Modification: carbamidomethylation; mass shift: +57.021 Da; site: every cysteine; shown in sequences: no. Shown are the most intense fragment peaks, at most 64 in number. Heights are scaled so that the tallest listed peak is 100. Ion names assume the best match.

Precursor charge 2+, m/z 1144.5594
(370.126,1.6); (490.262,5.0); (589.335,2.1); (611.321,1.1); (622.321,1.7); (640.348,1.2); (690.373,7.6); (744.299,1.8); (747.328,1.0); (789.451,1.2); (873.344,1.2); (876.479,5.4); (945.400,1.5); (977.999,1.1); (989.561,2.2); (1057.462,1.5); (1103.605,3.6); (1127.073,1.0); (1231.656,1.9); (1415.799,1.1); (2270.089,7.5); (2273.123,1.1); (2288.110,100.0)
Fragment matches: 490.262 [y4], 589.335 [y5 +V], 690.373 [y6 +T], 789.451 [y7 +V], 876.479 [y8 +S], 989.561 [y9 +I], 1103.605 [y10 +N], 1231.656 [y11 +Q], 1415.799 [y13 +AL], 744.299 [b6], 873.344 [b7 +E], 1057.462 [b9 +AL], 370.126 [b3-18], 2288.110 [precursor]
Match: EEELQDEALQNISVTVSEVR
How sure: strong
Next best: none
Modified residues: none
Elemental formula: C95H158N26O39
Calculated monoisotopic mass: 2287.1179 Da
Error: -6.0 ppm
Intensity explained: 89%
Cleavages seen: 10 of 19
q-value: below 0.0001
Source protein: Ribosome-binding factor A (rbfA, B8GWZ3)
Location: 36-55
Species: Caulobacter vibrioides
Precursor neutral mass: 2287.104 Da
Stretches of unproven order: E1-D6, A8-L9, S17-R20

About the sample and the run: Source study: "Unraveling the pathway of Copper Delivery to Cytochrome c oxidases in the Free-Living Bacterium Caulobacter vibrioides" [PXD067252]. The sample derives from Caulobacter vibrioides NA1000. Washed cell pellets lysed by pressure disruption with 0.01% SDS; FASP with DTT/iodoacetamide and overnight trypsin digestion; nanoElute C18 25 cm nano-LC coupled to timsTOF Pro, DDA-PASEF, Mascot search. Sample details: strain: NA1000; material: whole cells. The digestion used trypsin. Source instrument: timsTOF Pro.